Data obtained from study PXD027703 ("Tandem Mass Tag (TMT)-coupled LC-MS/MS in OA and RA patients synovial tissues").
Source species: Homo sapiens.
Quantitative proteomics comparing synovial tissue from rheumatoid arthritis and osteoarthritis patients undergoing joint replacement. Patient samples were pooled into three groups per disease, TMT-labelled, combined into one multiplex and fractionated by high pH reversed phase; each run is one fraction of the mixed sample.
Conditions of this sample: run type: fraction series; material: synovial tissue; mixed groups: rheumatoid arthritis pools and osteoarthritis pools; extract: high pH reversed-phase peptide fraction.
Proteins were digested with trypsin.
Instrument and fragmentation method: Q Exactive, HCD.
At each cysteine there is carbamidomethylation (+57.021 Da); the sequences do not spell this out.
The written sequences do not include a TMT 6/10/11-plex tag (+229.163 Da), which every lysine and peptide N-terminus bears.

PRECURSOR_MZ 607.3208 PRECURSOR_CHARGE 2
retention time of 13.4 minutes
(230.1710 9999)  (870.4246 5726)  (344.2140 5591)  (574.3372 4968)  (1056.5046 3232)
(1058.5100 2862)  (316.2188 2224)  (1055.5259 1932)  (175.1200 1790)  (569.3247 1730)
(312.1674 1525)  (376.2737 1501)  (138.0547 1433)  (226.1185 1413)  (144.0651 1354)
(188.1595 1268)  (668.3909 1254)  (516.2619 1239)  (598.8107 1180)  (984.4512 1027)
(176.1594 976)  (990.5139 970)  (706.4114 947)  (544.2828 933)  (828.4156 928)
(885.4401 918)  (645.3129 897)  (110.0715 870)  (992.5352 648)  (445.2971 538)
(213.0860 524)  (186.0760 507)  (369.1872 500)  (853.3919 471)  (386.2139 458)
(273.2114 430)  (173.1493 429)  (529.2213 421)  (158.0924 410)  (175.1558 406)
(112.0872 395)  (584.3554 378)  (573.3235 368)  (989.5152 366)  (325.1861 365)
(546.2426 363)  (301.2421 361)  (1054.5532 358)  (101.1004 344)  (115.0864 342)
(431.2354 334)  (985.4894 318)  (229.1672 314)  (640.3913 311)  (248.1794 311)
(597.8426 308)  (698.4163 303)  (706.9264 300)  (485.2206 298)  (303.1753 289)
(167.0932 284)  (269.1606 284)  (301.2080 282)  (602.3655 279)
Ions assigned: {"y(1)": 175.1200, "y(4)": 386.2139, "y(5)": 546.2426, "y(6)": 645.3129, "y(8)": 870.4246, "b(1)": 344.2140, "b(3)": 569.3247, "b(4)": 668.3909, "b(5)": 828.4156, "b(6)": 885.4401, "y(1)-17": 158.0924, "y(3)-17": 312.1674, "y(4)-17": 369.1872, "y(5)-17": 529.2213, "y(8)-17": 853.3919, "a(1)": 316.2188, "precursor-17(2+)": 598.8107, "PQV internal": 325.1861, "PQVC internal": 485.2206, "Imm-R-17": 112.0872, "cleaved tag": 230.1710}
Likeliest peptide: NPQVCGPGR
Certainty: 99%
Error: +2.8 ppm
Backbone bonds with an ion: 6 of 8
Source protein: Latent-transforming growth factor beta-binding protein 4 (LTBP4, Q8N2S1)
Residues: 552-560
Neutral mass: 1212.627 Da
Order not fixed by the main ion series: P2-Q3, P7-G8